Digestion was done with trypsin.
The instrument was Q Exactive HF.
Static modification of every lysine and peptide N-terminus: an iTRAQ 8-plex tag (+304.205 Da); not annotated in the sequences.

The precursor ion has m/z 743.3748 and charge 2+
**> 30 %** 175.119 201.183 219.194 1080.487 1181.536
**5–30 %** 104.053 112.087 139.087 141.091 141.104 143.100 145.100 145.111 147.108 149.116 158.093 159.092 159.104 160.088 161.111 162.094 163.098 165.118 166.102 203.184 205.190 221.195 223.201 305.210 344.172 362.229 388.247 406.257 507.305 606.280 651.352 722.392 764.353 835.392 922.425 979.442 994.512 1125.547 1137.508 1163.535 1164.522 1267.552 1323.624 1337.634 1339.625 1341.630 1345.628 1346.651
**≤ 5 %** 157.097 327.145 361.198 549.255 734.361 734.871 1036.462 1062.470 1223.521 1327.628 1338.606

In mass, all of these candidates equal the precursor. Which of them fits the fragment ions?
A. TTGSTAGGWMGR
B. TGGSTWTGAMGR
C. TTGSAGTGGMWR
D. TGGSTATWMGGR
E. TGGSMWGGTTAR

Candidate C.

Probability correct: 0.99
What each peak is:
175.119 y1
361.198 y2
549.255 y4
606.280 y5
764.353 y7
835.392 y8
922.425 y9
979.442 y10
1080.487 y11
406.257 b1
507.305 b2
651.352 b4
722.392 b5
994.512 b9
1125.547 b10
158.093 y1-NH3
344.172 y2-NH3
1062.470 y11-H2O
734.361 p-H2O(2+)
734.871 p-NH3(2+)
104.053 immonium M
112.087 immonium R-NH3
159.092 immonium W
305.210 tag ion